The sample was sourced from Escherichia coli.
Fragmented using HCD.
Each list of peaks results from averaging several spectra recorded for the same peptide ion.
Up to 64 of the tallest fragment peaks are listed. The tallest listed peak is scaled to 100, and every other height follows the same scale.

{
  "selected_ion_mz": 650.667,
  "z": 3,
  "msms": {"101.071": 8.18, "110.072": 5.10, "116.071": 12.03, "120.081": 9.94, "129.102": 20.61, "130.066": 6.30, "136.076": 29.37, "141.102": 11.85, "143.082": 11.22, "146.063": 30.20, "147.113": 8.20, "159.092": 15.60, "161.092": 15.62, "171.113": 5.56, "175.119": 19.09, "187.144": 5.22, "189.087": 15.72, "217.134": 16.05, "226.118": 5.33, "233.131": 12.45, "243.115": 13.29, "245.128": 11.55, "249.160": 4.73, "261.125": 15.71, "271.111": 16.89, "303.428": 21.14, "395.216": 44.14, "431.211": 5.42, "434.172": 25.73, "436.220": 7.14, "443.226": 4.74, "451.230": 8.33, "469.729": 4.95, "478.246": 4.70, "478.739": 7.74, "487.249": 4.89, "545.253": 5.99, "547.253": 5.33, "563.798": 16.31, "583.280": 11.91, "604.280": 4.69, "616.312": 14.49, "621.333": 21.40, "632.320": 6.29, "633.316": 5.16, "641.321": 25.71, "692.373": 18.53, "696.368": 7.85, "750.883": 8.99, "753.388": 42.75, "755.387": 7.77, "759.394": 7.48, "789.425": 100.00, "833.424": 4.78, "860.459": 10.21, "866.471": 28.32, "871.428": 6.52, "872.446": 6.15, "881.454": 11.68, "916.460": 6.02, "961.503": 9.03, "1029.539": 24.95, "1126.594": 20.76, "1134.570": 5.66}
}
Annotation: y1 +R 175.119, y3 +FE 451.230, y3^2 226.118, y5 +GI 621.333, y6 +A 692.373, y7 +P 789.425, y7^2 395.216, y8 +A 860.459, y9 +T 961.503, y13^2 759.394, y15^2 +PF 881.454, b2 +ST 189.087, b7^2 431.211, y13-NH3^2 750.883, y15-H2O^2 872.446, a2 161.092, int(PFWN) 545.253, imm(Q) 101.071, imm(F) 120.081, imm(W) 159.092
Match: STPFWNKQTAPAGIFER [0.99]
Elemental formula: C90H132N24O25
Matched intensity: 38%
Bond coverage: 10 of 16
Source protein: Uncharacterized protein YeaR (yeaR, P64488)
Position in protein: 13-29
Species: Escherichia coli